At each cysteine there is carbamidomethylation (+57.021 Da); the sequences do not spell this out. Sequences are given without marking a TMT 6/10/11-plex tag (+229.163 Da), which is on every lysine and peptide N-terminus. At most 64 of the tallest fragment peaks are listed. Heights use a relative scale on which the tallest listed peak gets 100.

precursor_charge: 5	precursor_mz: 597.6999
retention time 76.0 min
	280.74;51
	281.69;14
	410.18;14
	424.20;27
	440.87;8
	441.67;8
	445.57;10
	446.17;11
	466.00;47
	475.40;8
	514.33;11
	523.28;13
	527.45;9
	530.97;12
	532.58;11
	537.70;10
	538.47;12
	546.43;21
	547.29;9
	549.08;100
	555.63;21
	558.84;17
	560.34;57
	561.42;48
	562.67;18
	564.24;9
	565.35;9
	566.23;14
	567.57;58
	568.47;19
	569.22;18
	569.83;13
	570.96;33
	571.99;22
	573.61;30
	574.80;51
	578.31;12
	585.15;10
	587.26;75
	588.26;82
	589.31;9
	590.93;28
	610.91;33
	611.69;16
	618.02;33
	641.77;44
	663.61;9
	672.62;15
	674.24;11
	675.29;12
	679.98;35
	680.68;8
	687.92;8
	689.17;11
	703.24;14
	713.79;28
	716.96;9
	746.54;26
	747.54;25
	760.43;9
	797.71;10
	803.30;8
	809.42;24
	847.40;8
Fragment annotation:
560.34,y3 +PSK
280.74,y3++
618.02,y13+++
679.98,y15+++ +DA
588.26,b4
675.29,b5 +S
847.40,b7 +AT
578.31,prec-H3PO4^5
589.31,b4 M+1
Best hit: EGDGSATTDAAPATS[+79.9663]PKAEEPSK, 0.55 / EGDGSATT[+79.9663]DAAPATSPKAEEPSK, 0.30 / EGDGSATTDAAPAT[+79.9663]SPKAEEPSK, 0.05
The doubt is over which residue is modified.

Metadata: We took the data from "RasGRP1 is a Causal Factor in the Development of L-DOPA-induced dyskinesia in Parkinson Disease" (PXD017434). The sample is from Mus musculus. Digestion of the proteins employed trypsin. Fragmentation was carried out by CID, with Orbitrap Fusion as the instrument. Fragment tolerance: 0.5 m/z.